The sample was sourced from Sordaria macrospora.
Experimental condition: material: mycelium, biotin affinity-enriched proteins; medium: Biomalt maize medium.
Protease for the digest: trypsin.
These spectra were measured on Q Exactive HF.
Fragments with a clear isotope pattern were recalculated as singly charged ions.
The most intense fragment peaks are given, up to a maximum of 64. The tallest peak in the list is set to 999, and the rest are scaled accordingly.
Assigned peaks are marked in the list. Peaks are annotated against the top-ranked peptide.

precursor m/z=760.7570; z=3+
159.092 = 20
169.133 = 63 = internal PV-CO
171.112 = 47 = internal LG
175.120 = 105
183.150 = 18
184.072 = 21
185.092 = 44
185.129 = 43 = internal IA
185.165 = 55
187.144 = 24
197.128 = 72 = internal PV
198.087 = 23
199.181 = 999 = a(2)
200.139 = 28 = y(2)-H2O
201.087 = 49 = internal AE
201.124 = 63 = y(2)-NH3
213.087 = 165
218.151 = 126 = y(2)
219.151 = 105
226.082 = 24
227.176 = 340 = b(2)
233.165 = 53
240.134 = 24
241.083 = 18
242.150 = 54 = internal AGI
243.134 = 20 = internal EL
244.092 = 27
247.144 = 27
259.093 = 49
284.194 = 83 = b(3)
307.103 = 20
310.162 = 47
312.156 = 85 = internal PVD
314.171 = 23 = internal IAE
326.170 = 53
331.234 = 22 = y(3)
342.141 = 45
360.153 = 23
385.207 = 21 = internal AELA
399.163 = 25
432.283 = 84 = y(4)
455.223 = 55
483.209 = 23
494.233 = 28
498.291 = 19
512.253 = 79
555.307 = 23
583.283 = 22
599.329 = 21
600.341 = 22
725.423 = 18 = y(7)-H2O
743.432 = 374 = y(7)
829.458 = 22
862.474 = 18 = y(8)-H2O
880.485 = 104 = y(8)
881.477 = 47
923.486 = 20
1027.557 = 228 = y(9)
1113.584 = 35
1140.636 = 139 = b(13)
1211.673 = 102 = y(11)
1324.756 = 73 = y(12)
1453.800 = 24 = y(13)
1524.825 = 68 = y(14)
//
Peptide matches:
1. LLGSGSAGIAELAIFHPVDTIAK (99%)
Modified residues: none | Monoisotopic mass: 2279.2525 Da | Matched intensity: 70% | Cleavages seen: 13 of 22 | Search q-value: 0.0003 | Protein match: Uncharacterized protein (SMACR_07799, A0A8S8ZII8) | Location: 18-40 | Species: Sordaria macrospora | Neutral mass: 2279.249 Da | Order taken from the database: S4-I9, P17-D19, A22-K23